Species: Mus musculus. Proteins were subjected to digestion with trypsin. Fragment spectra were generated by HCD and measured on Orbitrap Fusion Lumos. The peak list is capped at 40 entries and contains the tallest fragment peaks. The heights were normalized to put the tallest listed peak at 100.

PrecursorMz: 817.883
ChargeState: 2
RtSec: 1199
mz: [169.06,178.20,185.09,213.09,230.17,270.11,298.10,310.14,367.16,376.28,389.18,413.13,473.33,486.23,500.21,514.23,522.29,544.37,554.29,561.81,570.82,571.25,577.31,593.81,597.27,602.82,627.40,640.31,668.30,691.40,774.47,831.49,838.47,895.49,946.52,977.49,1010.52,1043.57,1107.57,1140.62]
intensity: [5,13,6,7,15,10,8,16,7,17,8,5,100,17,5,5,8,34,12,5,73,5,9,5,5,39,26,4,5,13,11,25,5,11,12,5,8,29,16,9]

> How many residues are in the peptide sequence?
13 residues long.

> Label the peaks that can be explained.
376.28 [y1 +K[TMT6plex]] | 473.33 [y2 +P] | 544.37 [y3 +A] | 691.40 [y4 +M[Oxidation]] | 838.47 [y5 +F] | 895.49 [y6 +G] | 1010.52 [y7 +D] | 1107.57 [y8 +P] | 554.29 [y8^2] | 602.82 [y9^2 +P] | 627.40 [y4-CH4SO] | 774.47 [y5-CH4SO] | 831.49 [y6-CH4SO] | 946.52 [y7-CH4SO] | 1043.57 [y8-CH4SO] | 522.29 [y8-CH4SO^2] | 1140.62 [y9-CH4SO] | 570.82 [y9-CH4SO^2] | 593.81 [y9-H2O^2] | 169.06 [b2-H2O] | 298.10 [b3-H2O] | 413.13 [b4-H2O] | 185.09 [int DP-CO] | 213.09 [int DP] | 270.11 [int PDG] | 310.14 [int DPP] | 367.16 [int PPDG] | 514.23 [int PPDGF] | 230.17 [cleaved tag]

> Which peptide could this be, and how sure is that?
EGEDPPDGFM[Oxidation]APK[TMT6plex]
Confidence: 99%

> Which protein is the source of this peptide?
Bifunctional 3'-phosphoadenosine 5'-phosphosulfate synthase 2 (Papss2, O88428), residues 593 to 605 (other genes whose proteins hold it: 1).

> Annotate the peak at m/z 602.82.
At m/z 602.82 the ion is y9^2, which denotes the last 9 residues (PPDGFMAPK), charge 2+.

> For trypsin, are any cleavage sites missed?
Missed sites: 0.